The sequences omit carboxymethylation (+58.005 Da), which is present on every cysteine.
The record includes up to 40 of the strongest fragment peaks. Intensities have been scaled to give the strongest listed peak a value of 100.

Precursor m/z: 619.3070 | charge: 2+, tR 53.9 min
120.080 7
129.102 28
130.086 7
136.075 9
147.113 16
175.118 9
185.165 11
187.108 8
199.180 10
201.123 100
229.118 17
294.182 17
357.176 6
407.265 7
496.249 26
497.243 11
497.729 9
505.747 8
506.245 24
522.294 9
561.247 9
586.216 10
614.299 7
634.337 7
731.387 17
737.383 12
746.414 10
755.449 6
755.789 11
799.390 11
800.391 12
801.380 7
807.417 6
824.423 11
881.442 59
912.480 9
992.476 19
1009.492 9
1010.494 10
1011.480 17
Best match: DIQGSSQDIFK (0.99)
PTMs: none | Elemental formula: C53H84N14O20 | Calculated mass: 1236.5986 Da | Precursor mass error: +0.7 ppm | Intensity explained: 60% | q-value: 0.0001
Marked peaks: y1 at 147.113, y2 at 294.182, y3 at 407.265, y4 at 522.294, y6 at 737.383, y7 at 824.423, y8 at 881.442, y9 at 1009.492, b2 at 229.118, b3 at 357.176, y1-H2O at 129.102, y1-NH3 at 130.086, y9-NH3 at 992.476, y9-H2O++ at 496.249, a2 at 201.123, imm. F at 120.080, y9 M+1 at 1010.494

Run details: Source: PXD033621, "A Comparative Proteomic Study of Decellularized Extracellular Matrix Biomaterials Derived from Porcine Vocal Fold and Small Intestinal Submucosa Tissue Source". Sampled organism(s): Sus scrofa. Experimental condition: material: vocal fold; treatment: native (not decellularized). Proteins were cut into peptides with trypsin. Source instrument: Orbitrap Fusion.